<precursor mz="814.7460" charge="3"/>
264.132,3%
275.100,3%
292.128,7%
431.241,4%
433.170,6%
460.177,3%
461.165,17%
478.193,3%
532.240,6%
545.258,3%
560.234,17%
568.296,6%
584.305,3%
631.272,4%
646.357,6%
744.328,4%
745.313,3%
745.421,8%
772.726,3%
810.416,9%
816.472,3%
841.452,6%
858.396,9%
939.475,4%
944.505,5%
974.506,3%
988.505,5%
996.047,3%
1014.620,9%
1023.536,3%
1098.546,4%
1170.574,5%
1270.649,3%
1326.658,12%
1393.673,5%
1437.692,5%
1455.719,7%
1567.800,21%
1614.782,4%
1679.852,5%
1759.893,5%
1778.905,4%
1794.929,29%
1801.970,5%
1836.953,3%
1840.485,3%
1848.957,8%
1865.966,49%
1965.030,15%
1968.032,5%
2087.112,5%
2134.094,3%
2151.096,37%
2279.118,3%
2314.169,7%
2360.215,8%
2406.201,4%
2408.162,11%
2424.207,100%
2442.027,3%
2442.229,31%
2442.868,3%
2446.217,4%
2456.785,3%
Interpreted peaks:
- 431.241: y3
- 568.296: y4
- 810.416: y6
- 1023.536: y8
- 1170.574: y9
- 1326.658: y11
- 1567.800: y13
- 1794.929: y15
- 1865.966: y16
- 1965.030: y17
- 2151.096: y19
- 2314.169: y20
- 292.128: b2
- 478.193: b4
- 988.505: b9
- 1437.692: y12-NH3
- 1801.970: y16-CH4SO
- 1848.957: y16-NH3
- 974.506: y17-NH3++
- 275.100: b2-NH3
- 460.177: b4-H2O
- 461.165: b4-NH3
- 560.234: b5-NH3
- 631.272: b6-NH3
- 744.328: b7-H2O
- 745.313: b7-NH3
- 858.396: b8-NH3
- 1098.546: b10-H2O
- 1614.782: b15-H2O
- 264.132: a2
- 2442.229: precursor
Potential peptides: {"QYGEVANLLQGVM[Oxidation]NVLEHFHK": "99%"}
Chemical formula: C109H168N30O32S | Error: +0.0 ppm | Explained intensity: 57% | Backbone bonds with an ion: 13 of 20 | Protein: Vacuolar protein sorting-associated protein 53 homolog (Vps53, Q8CCB4) | Taxon: Mus musculus | Observed mass: 2441.216 Da

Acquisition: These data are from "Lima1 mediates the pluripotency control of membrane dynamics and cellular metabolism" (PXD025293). Taxonomy: Mus musculus. The study examines the role of Lima1 in mouse embryos and pluripotent stem cells, including its control by the naive pluripotency circuit and its function in membrane blebbing and mitochondrial energetics. This proteomics dataset identifies potential Lima1 interactors by proximity-dependent biotinylation followed by enrichment of biotinylated peptides. Sample details: treatment: proximity-dependent biotinylation of Lima1 interactors; extract: anti-biotin antibody enrichment of biotinylated peptides. The peptides result from digestion with trypsin. Mass spectrometer: timsTOF Pro. Fragments with a clear isotope pattern were recalculated as singly charged ions.